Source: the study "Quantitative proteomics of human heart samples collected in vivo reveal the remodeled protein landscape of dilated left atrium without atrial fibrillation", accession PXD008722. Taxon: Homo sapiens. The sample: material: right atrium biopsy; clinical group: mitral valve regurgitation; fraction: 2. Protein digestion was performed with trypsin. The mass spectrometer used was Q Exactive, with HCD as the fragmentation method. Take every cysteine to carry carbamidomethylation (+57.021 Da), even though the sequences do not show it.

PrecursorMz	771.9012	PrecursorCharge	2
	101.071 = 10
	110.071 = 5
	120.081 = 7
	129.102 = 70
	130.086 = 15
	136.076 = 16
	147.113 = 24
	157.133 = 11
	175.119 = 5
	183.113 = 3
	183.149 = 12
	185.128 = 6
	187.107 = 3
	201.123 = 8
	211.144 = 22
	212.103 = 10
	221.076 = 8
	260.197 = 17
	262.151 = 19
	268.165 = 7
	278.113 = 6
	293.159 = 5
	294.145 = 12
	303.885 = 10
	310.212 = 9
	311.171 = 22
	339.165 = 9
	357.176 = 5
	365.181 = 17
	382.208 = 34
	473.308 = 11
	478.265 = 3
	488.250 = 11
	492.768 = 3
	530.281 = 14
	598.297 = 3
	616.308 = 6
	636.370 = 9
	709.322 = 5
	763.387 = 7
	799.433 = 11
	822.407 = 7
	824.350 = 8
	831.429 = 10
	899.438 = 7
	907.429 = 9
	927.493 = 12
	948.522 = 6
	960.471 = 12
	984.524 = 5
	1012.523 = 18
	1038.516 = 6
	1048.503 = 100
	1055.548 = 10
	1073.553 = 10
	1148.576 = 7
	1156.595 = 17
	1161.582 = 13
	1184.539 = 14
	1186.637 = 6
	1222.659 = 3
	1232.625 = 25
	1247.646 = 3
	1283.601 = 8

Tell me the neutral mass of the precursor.
The calculation (m/z − 1.00728) × 2 returns 1541.788 Da.

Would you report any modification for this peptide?
The answer is yes: cyclisation to pyroglutamate on the N-terminus.

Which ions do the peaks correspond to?
  147.113 y1 +K
  260.197 y2 +L
  473.308 y4 +NV
  636.370 y5 +Y
  799.433 y6 +Y
  927.493 y7 +Q
  1055.548 y8 +Q
  1156.595 y9 +T
  488.250 b4
  616.308 b5 +Q
  907.429 b7 +QY
  1184.539 b9 +YN
  1283.601 b10 +V
  129.102 y1-18
  130.086 y1-17
  1038.516 y8-17
  598.297 b5-18
  763.387 precursor-17^2
  101.071 Imm-Q
  120.081 Imm-F
  136.076 Imm-Y

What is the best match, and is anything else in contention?
[Gln->pyro-Glu]-QFKTQQYYNVLK
Confidence: 0.99

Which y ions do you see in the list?
y1, y2, y4, y5, y6, y7, y8 and y9.

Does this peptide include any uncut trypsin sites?
Yes; the enzyme missed 1, after K3.

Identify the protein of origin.
Medium-chain acyl-CoA ligase ACSF2, mitochondrial (ACSF2, Q96CM8), residues 180 to 191.

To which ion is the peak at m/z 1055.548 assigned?
The peak at m/z 1055.548 comes from y8, that is, the last 8 residues (QQYYNVLK), charge 1+.